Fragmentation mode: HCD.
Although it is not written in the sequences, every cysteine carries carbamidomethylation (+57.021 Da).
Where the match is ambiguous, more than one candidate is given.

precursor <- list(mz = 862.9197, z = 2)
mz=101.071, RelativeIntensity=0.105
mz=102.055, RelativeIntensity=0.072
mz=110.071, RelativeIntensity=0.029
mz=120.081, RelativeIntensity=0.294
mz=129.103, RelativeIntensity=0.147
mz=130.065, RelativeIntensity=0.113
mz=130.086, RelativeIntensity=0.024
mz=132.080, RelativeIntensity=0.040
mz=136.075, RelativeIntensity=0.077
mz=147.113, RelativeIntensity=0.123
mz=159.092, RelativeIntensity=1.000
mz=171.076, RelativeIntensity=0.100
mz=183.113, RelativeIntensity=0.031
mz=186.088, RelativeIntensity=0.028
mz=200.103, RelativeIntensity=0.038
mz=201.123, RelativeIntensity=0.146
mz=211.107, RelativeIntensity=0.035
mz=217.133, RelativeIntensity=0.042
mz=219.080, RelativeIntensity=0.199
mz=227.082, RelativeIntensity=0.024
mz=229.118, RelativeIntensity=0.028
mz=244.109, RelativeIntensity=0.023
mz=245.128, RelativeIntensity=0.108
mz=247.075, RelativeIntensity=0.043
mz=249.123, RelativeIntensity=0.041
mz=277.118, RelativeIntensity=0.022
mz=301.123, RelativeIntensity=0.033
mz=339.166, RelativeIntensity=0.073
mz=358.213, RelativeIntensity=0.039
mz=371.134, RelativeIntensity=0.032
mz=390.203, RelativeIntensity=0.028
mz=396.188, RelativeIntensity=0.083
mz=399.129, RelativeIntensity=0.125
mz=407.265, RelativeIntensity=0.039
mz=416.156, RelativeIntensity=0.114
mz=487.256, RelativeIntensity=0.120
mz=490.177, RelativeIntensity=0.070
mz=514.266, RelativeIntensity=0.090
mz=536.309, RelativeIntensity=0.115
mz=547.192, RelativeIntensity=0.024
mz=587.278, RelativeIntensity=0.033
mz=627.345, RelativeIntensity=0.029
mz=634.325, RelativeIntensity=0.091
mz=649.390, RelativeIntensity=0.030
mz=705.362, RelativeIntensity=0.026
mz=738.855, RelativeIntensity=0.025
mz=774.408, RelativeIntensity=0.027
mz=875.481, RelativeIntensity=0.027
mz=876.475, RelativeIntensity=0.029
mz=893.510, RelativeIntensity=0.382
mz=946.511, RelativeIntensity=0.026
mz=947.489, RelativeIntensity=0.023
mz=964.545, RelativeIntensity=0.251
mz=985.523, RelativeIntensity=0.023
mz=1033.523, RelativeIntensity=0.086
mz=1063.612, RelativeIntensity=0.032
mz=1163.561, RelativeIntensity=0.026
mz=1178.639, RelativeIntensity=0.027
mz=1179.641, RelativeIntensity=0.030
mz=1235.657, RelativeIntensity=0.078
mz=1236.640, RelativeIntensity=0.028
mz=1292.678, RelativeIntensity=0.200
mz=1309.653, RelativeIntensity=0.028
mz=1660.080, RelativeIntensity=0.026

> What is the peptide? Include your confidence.
DMWGGDVAPFIEFLK - firm, 99%

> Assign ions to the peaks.
mz,ion
102.06,Imm-E
120.08,Imm-F
129.10,y_1-18
130.09,y_1-17
147.11,y_1
159.09,Imm-W
217.13,int PF-28
219.08,a_2
244.11,int WG
245.13,int PF
247.08,b_2
249.12,int EF-28
277.12,int EF
358.21,int PFI
390.20,int FIE
407.27,y_3
416.16,int WGGD
487.26,int PFIE
490.18,b_4
536.31,y_4
547.19,b_5
634.33,int PFIEF
649.39,y_5
876.48,y_7-17
893.51,y_7
964.55,y_8
1063.61,y_9
1178.64,y_10
1179.64,y_10 13C
1235.66,y_11
1292.68,y_12

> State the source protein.
Protein FAM3C (FAM3C, Q92520), residues 123 to 137.

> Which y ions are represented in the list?
y1, y3, y4, y5, y7, y8, y9, y10, y11 and y12.

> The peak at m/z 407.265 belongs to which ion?
The annotation at m/z 407.265 is y_3, which stands for the last 3 residues (FLK), charge 1+.